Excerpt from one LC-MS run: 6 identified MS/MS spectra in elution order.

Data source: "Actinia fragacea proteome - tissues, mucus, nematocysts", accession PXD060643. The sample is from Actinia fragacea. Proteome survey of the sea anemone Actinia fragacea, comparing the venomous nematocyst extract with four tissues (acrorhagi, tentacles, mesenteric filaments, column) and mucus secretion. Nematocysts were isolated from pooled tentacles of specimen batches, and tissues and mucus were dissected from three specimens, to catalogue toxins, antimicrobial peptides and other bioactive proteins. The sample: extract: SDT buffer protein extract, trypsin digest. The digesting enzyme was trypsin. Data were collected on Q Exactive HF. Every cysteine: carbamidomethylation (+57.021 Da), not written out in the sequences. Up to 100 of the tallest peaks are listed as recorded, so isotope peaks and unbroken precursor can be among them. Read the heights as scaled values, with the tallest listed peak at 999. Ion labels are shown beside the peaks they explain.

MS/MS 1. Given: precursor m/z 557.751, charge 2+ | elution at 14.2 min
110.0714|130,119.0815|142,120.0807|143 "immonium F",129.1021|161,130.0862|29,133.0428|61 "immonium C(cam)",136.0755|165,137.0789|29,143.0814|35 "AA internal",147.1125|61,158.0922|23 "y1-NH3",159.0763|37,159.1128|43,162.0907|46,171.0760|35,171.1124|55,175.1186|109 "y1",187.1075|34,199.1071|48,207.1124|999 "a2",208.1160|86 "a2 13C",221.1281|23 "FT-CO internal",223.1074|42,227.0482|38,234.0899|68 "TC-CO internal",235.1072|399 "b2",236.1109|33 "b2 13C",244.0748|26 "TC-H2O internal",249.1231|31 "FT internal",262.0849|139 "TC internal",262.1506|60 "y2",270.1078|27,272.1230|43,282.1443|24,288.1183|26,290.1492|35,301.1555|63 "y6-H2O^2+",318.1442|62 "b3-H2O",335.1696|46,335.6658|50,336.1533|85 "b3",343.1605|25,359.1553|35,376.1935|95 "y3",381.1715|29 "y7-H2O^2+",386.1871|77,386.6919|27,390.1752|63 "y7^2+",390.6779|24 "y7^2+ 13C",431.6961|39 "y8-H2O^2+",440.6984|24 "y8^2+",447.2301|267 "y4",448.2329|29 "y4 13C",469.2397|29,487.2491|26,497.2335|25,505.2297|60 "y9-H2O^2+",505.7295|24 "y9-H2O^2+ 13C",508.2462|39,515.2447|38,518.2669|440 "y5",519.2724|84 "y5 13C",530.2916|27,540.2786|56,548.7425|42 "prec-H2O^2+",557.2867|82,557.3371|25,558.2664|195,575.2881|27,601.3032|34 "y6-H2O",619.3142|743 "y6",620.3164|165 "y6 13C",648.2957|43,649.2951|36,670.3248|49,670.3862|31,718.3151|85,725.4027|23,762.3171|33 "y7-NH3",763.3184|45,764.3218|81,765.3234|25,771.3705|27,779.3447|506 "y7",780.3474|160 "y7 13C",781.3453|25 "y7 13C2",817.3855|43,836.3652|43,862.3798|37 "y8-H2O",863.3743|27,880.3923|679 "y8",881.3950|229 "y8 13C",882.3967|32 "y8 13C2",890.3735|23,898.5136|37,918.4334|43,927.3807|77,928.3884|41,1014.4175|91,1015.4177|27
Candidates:
#1 SFTCTAANSR: 0.99
Explained intensity: 68%; Protein match: Uncharacterized protein LOC116291831 (LOC116291831, A0A6P8HGE9); Residues: 76-85

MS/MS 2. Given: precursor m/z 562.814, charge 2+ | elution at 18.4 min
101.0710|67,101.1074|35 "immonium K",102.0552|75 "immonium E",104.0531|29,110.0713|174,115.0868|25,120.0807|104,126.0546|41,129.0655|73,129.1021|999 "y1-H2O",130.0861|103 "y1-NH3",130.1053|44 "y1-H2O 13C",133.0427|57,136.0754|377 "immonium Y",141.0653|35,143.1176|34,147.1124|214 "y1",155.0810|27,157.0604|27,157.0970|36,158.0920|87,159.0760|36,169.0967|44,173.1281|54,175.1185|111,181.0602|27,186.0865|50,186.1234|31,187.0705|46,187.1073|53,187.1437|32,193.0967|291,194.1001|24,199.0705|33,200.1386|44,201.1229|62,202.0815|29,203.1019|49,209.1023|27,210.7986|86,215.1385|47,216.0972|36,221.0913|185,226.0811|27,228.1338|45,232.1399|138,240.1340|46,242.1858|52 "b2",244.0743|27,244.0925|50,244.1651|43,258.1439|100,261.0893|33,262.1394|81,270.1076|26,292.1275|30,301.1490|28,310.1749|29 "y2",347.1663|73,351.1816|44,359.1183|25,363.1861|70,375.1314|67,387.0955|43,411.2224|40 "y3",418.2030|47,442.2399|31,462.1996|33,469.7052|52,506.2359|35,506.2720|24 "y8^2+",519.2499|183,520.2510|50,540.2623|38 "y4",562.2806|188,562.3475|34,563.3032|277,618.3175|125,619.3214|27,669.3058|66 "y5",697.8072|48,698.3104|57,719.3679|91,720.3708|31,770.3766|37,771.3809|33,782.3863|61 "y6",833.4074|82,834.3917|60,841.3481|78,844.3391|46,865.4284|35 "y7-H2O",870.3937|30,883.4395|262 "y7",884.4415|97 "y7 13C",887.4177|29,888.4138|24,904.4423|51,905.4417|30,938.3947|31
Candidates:
#1 LKTLEETYK: 0.99
Explained intensity: 34%; Protein match: Major antigen-like (LOC116302485, A0A6P8ILG1); Residues: 1188-1196

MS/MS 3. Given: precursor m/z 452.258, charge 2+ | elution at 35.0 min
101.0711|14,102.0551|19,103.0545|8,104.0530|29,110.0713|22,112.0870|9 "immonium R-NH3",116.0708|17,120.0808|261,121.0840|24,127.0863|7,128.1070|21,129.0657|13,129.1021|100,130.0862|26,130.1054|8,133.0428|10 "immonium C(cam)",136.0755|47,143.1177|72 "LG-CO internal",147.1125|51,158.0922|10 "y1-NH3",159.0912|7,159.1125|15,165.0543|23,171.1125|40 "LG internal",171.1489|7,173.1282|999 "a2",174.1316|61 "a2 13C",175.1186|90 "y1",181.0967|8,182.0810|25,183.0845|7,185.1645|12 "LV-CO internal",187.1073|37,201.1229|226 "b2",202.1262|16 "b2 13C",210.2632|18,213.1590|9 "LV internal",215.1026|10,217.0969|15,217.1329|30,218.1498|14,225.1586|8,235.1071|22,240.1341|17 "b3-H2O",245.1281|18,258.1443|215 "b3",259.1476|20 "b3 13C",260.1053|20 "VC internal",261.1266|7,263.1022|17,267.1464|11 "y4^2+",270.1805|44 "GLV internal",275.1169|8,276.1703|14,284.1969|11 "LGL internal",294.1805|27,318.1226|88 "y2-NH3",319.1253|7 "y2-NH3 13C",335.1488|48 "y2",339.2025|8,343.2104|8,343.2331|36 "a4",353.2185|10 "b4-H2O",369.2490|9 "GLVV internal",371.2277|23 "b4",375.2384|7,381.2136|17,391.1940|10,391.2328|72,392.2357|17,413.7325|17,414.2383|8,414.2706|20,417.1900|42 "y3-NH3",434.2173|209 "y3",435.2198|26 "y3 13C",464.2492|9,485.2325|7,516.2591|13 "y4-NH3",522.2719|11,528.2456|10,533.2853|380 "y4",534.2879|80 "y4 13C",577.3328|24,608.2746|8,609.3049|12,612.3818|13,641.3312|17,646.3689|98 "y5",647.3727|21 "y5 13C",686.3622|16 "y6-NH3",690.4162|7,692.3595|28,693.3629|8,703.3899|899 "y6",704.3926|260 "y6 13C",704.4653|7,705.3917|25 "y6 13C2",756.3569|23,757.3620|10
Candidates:
#1 SLGLVVCR: 0.99
Explained intensity: 75%; Protein match: U6 snRNA-associated Sm-like protein LSm7 (LOC116290990, A0A6P8HMU2); Residues: 70-77

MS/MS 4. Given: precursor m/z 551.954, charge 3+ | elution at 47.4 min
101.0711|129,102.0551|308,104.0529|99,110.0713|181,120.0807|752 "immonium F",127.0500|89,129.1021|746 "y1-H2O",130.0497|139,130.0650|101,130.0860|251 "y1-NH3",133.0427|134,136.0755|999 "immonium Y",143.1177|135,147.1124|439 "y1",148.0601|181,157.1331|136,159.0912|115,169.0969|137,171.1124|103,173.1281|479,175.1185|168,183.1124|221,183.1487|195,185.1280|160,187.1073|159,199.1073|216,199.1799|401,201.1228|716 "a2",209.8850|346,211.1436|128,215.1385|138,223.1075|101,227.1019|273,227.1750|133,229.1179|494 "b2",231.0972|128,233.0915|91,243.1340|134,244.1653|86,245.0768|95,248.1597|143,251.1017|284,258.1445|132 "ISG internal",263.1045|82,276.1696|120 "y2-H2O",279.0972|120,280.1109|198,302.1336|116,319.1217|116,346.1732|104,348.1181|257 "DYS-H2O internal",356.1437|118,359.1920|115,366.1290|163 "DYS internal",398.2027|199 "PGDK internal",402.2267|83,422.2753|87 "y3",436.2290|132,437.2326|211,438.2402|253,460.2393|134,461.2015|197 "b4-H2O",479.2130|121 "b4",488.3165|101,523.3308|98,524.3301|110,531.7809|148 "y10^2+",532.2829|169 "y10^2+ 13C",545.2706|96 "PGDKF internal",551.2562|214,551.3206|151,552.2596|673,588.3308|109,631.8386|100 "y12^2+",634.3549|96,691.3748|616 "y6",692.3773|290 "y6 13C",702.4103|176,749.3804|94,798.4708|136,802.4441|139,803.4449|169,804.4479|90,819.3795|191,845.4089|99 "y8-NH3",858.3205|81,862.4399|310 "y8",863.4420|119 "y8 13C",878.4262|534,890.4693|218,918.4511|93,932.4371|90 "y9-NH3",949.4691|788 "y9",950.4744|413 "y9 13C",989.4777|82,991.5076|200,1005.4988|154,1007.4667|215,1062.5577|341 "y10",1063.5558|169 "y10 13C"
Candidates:
#1 LDYSIISGNPGDKFK: 0.99
Explained intensity: 44%; Protein match: Protocadherin-like protein (LOC116305383, A0A6P8IZC5); Residues: 1946-1960

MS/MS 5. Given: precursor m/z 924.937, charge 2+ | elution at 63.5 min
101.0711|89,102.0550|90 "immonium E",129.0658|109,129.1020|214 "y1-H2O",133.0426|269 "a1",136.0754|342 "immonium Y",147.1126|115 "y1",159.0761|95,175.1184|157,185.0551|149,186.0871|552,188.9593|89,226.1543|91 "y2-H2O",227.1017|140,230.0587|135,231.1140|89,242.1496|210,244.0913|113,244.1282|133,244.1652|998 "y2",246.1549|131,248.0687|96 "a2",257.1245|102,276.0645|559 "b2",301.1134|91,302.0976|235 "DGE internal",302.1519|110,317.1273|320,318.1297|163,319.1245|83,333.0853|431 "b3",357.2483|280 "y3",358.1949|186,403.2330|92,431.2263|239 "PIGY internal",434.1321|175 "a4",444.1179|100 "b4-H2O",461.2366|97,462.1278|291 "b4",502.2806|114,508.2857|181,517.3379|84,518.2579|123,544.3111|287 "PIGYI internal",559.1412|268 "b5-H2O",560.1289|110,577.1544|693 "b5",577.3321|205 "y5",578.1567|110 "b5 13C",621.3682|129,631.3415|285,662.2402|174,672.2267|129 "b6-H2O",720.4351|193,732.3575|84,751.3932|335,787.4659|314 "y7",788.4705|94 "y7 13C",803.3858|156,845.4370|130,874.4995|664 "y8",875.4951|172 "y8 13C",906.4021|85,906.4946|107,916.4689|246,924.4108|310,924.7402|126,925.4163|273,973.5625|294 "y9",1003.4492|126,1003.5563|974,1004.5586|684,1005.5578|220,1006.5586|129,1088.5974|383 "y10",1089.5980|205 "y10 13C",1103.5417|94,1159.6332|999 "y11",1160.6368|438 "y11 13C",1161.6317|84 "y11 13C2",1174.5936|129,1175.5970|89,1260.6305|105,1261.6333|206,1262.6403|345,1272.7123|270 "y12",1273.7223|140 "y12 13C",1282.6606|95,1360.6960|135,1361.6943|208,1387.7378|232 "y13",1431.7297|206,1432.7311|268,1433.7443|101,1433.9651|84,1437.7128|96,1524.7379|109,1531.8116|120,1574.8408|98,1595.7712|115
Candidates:
#1 CDGEDLADVSPIGYIPK: 0.99
Explained intensity: 48%; Protein match: phosphoenolpyruvate carboxykinase (GTP) (LOC116303070, A0A6P8IMW7); Residues: 565-581

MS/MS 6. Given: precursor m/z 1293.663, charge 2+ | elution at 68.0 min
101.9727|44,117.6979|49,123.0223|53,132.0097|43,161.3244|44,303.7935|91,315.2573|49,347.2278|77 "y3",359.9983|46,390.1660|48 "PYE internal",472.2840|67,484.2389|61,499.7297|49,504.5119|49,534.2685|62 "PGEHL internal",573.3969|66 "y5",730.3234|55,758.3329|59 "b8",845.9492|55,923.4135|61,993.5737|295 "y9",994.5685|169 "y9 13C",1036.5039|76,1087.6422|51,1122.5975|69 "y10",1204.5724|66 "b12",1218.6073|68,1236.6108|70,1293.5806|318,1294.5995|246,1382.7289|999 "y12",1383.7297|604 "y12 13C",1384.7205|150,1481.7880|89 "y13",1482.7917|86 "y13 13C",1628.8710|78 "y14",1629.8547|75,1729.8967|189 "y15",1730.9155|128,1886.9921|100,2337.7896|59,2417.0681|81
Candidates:
#1 VNDDGSLGVTFVPYEPGEHLISIK: 0.90
Explained intensity: 57%; Protein match: Filamin-A-like (LOC116305872, A0A6P8IWE9); Residues: 1757-1780